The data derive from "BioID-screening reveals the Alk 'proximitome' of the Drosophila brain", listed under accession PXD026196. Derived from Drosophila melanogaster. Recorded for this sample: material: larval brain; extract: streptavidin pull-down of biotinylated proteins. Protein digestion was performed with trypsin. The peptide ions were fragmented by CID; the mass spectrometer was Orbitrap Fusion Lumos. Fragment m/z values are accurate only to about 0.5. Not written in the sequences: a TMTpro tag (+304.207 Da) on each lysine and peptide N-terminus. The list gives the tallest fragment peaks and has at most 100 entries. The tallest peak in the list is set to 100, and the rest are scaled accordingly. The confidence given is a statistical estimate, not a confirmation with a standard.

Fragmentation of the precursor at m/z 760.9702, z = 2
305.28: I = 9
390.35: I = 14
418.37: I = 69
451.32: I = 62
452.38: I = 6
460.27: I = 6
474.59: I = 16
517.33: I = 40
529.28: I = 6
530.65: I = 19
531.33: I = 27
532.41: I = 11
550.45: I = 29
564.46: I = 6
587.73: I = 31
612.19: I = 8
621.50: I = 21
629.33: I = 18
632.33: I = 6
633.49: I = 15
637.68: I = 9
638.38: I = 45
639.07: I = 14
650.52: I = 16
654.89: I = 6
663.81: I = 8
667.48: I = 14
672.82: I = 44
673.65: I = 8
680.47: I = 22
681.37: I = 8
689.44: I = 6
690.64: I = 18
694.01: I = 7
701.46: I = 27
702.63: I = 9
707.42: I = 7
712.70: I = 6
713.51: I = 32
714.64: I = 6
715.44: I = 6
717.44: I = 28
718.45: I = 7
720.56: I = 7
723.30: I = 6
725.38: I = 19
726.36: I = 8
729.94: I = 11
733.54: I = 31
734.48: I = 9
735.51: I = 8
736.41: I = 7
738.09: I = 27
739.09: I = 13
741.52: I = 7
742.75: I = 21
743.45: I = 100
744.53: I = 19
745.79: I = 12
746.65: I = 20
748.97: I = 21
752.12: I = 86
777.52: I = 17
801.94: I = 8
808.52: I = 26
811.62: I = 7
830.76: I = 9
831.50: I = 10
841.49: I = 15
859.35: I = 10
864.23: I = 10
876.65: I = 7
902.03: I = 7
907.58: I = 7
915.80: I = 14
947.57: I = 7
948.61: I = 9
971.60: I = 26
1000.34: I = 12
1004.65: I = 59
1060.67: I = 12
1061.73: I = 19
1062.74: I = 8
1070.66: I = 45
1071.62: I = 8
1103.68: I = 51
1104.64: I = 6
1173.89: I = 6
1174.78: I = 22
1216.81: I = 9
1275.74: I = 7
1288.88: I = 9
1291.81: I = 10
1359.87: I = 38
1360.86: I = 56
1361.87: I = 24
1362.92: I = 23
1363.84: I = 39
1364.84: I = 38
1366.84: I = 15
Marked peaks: 390.35 is a1, 418.37 is b1, 451.32 is y1, 452.38 is y1 isotope, 517.33 is b2, 550.45 is y2, 680.47 is b3, 681.37 is b3 isotope, 713.51 is y3, 714.64 is y3 isotope, 752.12 is precursor-H2O++, 808.52 is b4, 841.49 is y4, 971.60 is b5, 1004.65 is y5, 1070.66 is b6, 1071.62 is b6 isotope, 1103.68 is y6, 1104.64 is y6 isotope
What it could be:
* LVYQYVK - 0.98
Modified residues: only the fixed ones
Theoretical neutral mass: 1519.9259 Da
Error: -0.1 ppm
Explained intensity: 32%
Bond coverage: 6 of 6
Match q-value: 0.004